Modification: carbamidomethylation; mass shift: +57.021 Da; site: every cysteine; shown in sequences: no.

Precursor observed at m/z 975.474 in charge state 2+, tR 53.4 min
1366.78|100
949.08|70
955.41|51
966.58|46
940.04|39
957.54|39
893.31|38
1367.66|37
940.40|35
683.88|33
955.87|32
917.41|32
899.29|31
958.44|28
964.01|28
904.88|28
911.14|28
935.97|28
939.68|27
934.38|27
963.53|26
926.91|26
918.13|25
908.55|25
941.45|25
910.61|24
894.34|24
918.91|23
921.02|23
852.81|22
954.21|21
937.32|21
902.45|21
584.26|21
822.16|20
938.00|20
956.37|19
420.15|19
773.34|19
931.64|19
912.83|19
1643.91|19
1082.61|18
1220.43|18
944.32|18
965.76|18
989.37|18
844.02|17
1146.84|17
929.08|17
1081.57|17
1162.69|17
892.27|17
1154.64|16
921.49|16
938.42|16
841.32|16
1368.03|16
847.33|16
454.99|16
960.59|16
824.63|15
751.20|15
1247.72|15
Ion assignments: 420.15 [y4], 934.38 [y9], 1081.57 [y10], 1366.78 [y13], 683.88 [y13^2], 822.16 [y15^2], 454.99 [b3], 584.26 [b4], 841.32 [a7], 966.58 [parent-H2O^2], 1367.66 [y13+i]
Proposed peptide: FCFEPTSFTVKADSVSK
Confidence in the match: 0.90
Modifications: only the fixed ones
Elemental formula: C88H132N20O28S
Neutral mass: 1948.933 Da
Residues whose order the peaks leave open: F1-C2, P5-S7, T9-D13, S14-K17

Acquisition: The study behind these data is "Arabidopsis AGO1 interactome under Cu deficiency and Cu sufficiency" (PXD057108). Species: Arabidopsis thaliana. Experimental condition: strain: Col-0; material: seedlings; time: 12 days growth; extract: Strep-Tactin affinity purification of TST-AGO1 complexes. The proteins underwent trypsin digestion. Instrument and fragmentation method: Orbitrap Fusion, CID. Fragments were measured at unit resolution, so match them within 0.5 m/z.